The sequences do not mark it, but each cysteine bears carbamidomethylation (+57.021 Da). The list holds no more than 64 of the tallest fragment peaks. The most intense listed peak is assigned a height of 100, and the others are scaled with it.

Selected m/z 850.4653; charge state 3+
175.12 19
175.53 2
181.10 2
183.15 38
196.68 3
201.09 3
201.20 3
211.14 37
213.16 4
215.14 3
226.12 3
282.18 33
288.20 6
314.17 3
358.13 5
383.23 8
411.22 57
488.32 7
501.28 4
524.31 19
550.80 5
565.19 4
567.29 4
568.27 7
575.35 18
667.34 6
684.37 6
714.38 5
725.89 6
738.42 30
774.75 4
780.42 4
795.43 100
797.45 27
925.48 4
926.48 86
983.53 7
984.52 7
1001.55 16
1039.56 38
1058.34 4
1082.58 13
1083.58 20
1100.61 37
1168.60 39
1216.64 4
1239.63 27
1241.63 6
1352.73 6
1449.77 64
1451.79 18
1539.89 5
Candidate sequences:
1. QDNKVVIGFVPLAEIMGYSTVLR (99%)
Molecular formula: C116H189N29O33S | Theoretical neutral mass: 2548.3723 Da | Precursor mass error: +0.7 ppm | Explained intensity: 90% | Cleavages seen: 16 of 22 | Source protein: Ribosome-releasing factor 2, mitochondrial (GFM2, Q969S9) | Protein positions: 722-744 | Measured neutral mass: 2548.374 Da
Fragment assignments: 175.12 = y1, 183.15 = internal-PL-CO, 201.09 = internal-AE, 211.14 = internal-PL, 213.16 = internal-VI, 282.18 = internal-PLA, 288.20 = y2, 314.17 = internal-LAE, 358.13 = b3, 411.22 = internal-PLAE, 488.32 = y4, 501.28 = b9²⁺, 524.31 = internal-PLAEI, 550.80 = b10²⁺, 567.29 = b5-H2O, 568.27 = b5-NH3, 575.35 = y5, 667.34 = b6-NH3, 684.37 = b6, 738.42 = y6, 780.42 = b7-NH3, 795.43 = y7, 797.45 = b7, 926.48 = y8, 983.53 = b9-H2O, 984.52 = b9-NH3, 1001.55 = b9, 1039.56 = y9, 1082.58 = b10-H2O, 1083.58 = b10-NH3, 1100.61 = b10, 1168.60 = y10, 1239.63 = y11, 1352.73 = y12, 1449.77 = y13

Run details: The specimen is from Homo sapiens. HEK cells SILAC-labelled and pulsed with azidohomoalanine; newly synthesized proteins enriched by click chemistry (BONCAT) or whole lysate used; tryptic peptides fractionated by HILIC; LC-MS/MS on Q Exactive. The sample: material: cultured cells; fraction: HILIC fraction 12. The digestion used trypsin. The technique used to fragment the peptides was HCD.